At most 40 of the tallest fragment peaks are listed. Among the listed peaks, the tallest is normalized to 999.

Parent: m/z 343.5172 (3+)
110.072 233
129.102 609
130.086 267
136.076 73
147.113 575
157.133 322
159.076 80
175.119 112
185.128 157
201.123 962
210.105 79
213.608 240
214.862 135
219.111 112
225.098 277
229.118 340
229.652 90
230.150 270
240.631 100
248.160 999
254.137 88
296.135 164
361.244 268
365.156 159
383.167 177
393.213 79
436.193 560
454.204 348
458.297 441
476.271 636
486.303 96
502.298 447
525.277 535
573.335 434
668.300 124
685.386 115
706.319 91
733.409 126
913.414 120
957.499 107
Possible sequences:
1. ASHSAVDITK [0.99]
Chemical formula: C43H73N13O16; Monoisotopic mass: 1027.5298 Da; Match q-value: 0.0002; Protein's organism: Homo sapiens; Observed mass: 1027.530 Da
Peak identities:
110.072 233 imm(H)
129.102 609 y_1-H2O
130.086 267 y_1-NH3
136.076 73 unassigned
147.113 575 y_1
157.133 322 unassigned
159.076 80 b_2
175.119 112 unassigned
185.128 157 unassigned
201.123 962 internal DI-CO
210.105 79 unassigned
213.608 240 unassigned
214.862 135 unassigned
219.111 112 unassigned
225.098 277 internal SH
229.118 340 internal DI
229.652 90 unassigned
230.150 270 y_2-H2O
240.631 100 unassigned
248.160 999 y_2
254.137 88 unassigned
296.135 164 b_3
361.244 268 y_3
365.156 159 b_4-H2O
383.167 177 b_4
393.213 79 unassigned
436.193 560 b_5-H2O
454.204 348 b_5
458.297 441 unassigned
476.271 636 y_4
486.303 96 unassigned
502.298 447 unassigned
525.277 535 unassigned
573.335 434 unassigned
668.300 124 b_7
685.386 115 unassigned
706.319 91 unassigned
733.409 126 y_7
913.414 120 unassigned
957.499 107 y_9

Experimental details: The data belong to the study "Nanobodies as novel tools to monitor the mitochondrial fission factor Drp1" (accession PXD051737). The material is from Homo sapiens. The sample: strain: U2OS; material: cell lysate pull-down (bound fraction); extract: nanotrap immunoprecipitation. Proteolysis was carried out with trypsin. Analysis was carried out on Q Exactive HF. Fragments with a clear isotope pattern were recalculated as singly charged ions.